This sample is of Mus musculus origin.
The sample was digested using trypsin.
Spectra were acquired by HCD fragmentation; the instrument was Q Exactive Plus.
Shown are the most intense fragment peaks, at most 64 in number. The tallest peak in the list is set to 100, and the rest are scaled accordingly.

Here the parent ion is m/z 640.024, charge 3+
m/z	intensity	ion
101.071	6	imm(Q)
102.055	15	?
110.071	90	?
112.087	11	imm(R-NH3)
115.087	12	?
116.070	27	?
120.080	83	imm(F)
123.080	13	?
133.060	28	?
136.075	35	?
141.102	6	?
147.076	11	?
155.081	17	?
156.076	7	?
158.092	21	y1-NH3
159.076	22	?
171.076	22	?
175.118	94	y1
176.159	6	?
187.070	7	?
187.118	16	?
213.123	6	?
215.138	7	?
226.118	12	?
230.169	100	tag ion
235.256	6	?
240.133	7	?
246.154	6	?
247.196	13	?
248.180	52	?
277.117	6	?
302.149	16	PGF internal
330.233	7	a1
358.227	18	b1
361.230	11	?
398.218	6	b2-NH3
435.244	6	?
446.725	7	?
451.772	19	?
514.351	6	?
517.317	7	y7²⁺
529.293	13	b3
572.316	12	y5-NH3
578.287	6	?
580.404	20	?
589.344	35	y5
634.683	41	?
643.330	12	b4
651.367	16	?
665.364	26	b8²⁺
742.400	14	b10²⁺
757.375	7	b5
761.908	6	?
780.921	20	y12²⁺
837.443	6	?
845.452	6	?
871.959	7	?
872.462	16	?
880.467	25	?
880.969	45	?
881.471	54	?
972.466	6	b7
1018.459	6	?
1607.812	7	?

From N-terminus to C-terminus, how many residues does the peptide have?
The peptide has 13 residues.

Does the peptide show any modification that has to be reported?
Yes - a TMT 6/10/11-plex tag on the N-terminus and a TMT 6/10/11-plex tag on K8.

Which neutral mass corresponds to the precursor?
1917.050 Da. Working: subtract the proton mass 1.00728 from the m/z, then multiply by 3.

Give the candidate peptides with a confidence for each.
(+229.16)-QGNNNQSK(+229.16)PGFLR
Probability correct: 0.99

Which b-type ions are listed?
b1, b3, b4, b5, b7, b8 and b10.

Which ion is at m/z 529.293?
The annotation at m/z 529.293 is b3, which stands for the first 3 residues (QGN), charge 1+.